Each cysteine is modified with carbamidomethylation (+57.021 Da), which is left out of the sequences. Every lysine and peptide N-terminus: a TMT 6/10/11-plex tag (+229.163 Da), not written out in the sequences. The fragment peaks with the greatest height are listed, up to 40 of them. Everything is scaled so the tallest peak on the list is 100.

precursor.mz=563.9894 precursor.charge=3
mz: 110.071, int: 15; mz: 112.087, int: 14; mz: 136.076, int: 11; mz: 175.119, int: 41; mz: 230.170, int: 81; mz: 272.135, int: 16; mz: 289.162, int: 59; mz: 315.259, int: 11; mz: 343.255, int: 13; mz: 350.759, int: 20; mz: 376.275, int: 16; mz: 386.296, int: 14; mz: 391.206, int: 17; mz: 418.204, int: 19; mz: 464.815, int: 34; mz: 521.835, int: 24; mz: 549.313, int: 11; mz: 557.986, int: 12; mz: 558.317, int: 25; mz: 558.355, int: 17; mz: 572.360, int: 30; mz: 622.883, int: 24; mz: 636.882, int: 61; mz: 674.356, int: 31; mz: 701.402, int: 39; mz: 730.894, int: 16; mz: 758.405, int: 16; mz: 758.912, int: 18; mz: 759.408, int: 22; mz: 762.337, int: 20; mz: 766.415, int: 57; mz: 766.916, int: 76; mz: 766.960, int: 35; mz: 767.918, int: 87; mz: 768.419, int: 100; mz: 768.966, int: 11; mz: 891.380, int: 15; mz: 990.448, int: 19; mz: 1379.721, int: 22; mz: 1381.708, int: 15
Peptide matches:
1) IKVENTEENR (confidence 99%)
Chemical formula: C66[13C]8H126N18[15N]2O24; Calculated monoisotopic mass: 1688.9463 Da; Explained intensity: 49%; Bonds covered: 9 of 9; Protein: Fructose-bisphosphate aldolase B (Aldob, Q91Y97); Measured neutral mass: 1688.946 Da; Stretches of unproven order: none
Assignments: 112.087 imm R-NH3, 175.119 y1, 230.170 whole tag, 272.135 y2-NH3, 289.162 y2, 315.259 a1, 343.255 b1, 350.759 b2(2+), 418.204 y3, 464.815 b4(2+), 521.835 b5(2+), 557.986 prec-H2O(3+), 558.317 prec-NH3(3+), 572.360 b6(2+), 636.882 b7(2+), 674.356 y9(2+), 701.402 b8(2+), 762.337 y6, 891.380 y7, 990.448 y8

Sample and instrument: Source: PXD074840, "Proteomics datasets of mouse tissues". Sample species: Mus musculus. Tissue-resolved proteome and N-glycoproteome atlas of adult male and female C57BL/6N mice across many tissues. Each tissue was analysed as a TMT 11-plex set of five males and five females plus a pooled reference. Recorded for this sample: strain: C57BL/6N; sex: male and female mixed in TMT set. The protease here was trypsin. Fragment spectra were generated by HCD and measured on Orbitrap Exploris 240.